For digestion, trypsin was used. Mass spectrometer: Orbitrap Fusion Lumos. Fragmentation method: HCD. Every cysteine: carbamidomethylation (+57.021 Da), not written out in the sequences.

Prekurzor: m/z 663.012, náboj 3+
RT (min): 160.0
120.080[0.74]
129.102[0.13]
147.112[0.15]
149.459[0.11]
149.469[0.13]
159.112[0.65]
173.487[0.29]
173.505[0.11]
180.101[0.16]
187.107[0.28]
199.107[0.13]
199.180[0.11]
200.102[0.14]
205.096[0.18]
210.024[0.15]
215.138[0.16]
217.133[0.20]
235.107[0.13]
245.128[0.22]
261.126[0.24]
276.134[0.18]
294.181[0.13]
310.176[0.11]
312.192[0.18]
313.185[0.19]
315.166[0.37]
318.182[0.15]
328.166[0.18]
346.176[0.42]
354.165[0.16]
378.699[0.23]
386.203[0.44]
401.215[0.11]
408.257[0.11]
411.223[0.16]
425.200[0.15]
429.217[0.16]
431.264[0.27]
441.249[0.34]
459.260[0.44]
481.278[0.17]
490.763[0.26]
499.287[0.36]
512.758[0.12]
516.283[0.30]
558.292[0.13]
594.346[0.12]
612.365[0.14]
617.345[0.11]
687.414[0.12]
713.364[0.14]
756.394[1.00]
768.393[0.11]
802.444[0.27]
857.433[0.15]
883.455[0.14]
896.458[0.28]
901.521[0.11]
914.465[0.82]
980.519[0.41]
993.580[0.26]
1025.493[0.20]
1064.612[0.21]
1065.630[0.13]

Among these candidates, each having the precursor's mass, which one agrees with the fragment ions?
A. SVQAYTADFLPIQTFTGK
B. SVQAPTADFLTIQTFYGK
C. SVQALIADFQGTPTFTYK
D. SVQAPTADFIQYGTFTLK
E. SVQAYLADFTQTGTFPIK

Candidate C. Matched b and y ions stand at 4 for A, 4 for B, 14 for C, 4 for D and 4 for E.

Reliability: 99%
Peak identities: 120.080 = imm(F); 129.102 = y1-H2O; 147.112 = y1; 159.112 = a2; 187.107 = b2; 199.107 = internal TP; 200.102 = internal QA; 276.134 = internal FQ; 310.176 = y2; 313.185 = internal QAL; 315.166 = b3; 328.166 = internal PTF-H2O; 346.176 = internal PTF; 378.699 = y6 2+; 386.203 = b4; 411.223 = y3; 429.217 = y7 2+; 481.278 = b5-H2O; 499.287 = b5; 512.758 = y9-H2O 2+; 558.292 = y4; 612.365 = b6; 756.394 = y6; 857.433 = y7; 896.458 = y8-H2O; 914.465 = y8; 1025.493 = y9-NH3